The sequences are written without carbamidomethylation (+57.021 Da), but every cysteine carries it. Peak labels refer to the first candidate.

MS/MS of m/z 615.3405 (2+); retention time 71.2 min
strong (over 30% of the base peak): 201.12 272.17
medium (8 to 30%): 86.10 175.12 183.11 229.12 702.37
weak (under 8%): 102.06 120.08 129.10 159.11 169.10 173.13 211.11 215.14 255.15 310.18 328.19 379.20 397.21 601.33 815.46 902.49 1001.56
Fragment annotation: y1 (175.12), y2 (272.17), y5 (601.33), y6 (702.37), y7 (815.46), y8 (902.49), y9 (1001.56), b2 (229.12), b3 (328.19), y2-17 (255.15), b2-18 (211.11), b3-18 (310.18), b4-18 (397.21), a1 (102.06), a2 (201.12), LT internal (215.14), immonium L/I (86.10)
Suggested sequence: EVVSLTLTDPR (99%)
Modifications: none
Elemental formula: C53H92N14O19
Theoretical neutral mass: 1228.6663 Da
Mass error: +0.1 ppm
Explained intensity: 89%
Residues the ladder does not order: E1-V2, L7-D9

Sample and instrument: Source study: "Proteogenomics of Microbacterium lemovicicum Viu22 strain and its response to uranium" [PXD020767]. The sample was taken from Microbacterium sp. LEw-1055. Conditions of this sample: strain: Viu22. Digestion of the proteins employed trypsin. The mass spectrometer used for acquisition was Q Exactive HF.